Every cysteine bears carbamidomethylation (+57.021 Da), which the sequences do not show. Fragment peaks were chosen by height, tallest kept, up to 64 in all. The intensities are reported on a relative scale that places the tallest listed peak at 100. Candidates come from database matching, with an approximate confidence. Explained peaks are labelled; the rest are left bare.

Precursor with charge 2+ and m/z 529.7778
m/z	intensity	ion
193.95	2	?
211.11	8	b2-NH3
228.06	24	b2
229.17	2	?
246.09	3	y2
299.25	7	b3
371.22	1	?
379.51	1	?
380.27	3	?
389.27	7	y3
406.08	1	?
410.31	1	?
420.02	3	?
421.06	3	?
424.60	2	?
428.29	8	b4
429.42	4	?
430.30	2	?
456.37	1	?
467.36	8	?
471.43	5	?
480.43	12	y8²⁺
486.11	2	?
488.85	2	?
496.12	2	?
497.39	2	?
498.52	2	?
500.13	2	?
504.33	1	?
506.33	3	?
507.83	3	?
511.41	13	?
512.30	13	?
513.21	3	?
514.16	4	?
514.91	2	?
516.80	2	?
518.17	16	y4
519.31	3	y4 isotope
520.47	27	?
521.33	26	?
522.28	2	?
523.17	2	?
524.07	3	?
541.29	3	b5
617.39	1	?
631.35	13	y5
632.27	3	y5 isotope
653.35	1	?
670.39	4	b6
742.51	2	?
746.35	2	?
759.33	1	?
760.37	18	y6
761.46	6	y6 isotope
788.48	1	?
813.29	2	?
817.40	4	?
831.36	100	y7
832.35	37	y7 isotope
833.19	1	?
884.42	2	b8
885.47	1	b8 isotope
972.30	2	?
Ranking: {"VQAELEE[+14.0157]AR": "fairly high"}
Share of listed intensity explained: 61%
Cleavages seen: 8 of 8
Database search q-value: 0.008
Protein: Lamin-B2 (Lmnb2, P21619)
Protein's organism: Mus musculus
Neutral mass: 1057.541 Da
Order taken from the database: none

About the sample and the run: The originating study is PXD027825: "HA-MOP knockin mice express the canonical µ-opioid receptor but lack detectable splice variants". The biological source of the sample is Mus musculus. Experimental condition: material: brain HA immunoprecipitate, HA-MOP gel band; genotype: HA-MOP knock-in (HA-tagged Oprm1); treatment: morphine; dose: 30 mg/kg i.p; time: 30 min; extract: anti-HA immunoprecipitation, in-gel tryptic digest. Digestion protease: trypsin. Spectra were recorded on LTQ Orbitrap Velos using CID fragmentation. MS2 resolution: low (0.5 m/z tolerance).